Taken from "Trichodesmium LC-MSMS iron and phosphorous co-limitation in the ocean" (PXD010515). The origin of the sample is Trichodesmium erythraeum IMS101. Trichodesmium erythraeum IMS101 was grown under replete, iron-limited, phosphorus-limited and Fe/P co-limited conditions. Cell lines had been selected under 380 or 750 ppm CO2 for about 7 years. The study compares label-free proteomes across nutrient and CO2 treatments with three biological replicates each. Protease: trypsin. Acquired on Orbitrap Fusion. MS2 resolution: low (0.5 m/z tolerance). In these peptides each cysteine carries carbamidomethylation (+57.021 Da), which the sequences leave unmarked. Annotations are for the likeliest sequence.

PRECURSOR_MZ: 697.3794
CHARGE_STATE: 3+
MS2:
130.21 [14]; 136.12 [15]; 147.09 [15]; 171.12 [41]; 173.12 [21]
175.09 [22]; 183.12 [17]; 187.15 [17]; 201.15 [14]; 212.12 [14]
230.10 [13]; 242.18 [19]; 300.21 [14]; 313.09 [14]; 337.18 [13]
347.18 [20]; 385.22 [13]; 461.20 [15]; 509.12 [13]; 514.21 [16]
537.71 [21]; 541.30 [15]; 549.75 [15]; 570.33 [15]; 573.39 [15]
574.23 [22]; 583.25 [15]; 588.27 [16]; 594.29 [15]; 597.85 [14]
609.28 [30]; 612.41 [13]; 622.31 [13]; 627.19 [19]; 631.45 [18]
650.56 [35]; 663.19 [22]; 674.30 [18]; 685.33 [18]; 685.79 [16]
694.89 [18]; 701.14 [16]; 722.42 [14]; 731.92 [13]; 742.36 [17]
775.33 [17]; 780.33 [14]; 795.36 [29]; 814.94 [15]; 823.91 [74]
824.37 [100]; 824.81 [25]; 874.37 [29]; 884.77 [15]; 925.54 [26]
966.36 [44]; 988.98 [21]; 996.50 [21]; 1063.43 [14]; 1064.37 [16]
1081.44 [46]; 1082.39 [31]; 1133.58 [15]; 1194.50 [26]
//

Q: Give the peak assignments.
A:
mz,ion
147.09,y1
171.12,b2
242.18,b3
347.18,y3
541.30,b6
573.39,y5
583.25,b12^2+
674.30,y12^2+
731.92,y13^2+
775.33,y14^2+
824.37,y15^2+
874.37,y16^2+
925.54,y8
988.98,y19^2+
996.50,y9
1133.58,y10

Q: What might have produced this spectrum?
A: LGATTPSDITHASHQLISLK (high, 99%)